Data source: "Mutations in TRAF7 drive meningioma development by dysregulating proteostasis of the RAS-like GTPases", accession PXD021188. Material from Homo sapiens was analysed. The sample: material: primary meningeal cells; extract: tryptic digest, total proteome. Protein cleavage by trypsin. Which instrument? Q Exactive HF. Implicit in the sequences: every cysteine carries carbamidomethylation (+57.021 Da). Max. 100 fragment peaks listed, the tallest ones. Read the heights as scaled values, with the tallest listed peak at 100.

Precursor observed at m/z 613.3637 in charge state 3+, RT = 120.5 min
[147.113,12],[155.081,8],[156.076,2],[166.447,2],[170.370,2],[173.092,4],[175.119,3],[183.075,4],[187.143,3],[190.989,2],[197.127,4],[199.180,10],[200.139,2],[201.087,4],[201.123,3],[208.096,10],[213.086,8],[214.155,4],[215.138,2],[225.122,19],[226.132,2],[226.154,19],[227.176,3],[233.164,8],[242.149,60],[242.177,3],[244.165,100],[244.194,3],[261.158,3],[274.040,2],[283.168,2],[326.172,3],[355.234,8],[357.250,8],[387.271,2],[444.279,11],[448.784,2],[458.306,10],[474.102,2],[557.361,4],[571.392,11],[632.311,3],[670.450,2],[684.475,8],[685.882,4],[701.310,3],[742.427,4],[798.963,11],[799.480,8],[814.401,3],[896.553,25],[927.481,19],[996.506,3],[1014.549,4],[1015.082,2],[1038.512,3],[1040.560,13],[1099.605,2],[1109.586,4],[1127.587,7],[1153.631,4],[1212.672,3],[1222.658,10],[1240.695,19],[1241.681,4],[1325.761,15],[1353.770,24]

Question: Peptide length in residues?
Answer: The peptide has 16 residues.

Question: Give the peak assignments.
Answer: 147.113 y1, 244.165 y2, 357.250 y3, 444.279 y4, 557.361 y5, 670.450 y6, 1014.549 y9, 685.882 y12++, 742.427 y13++, 798.963 y14++, 242.149 b2, 355.234 b3, 226.154 y2-H2O, 1153.631 y10-NH3, 225.122 b2-NH3, 214.155 a2, 199.180 internal IL-CO, 201.123 internal LS, 227.176 internal IL

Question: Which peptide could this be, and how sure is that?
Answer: LQILSLRDNDLISLPK
Match probability: 99%

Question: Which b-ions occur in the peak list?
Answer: b2 and b3.

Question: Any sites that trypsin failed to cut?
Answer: 1, after R7.

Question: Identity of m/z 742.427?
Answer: The peak at m/z 742.427 comes from y13++, that is, the last 13 residues (LSLRDNDLISLPK), charge 2+.

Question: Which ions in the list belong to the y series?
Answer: y1, y2, y3, y4, y5, y6, y9, y12, y13 and y14.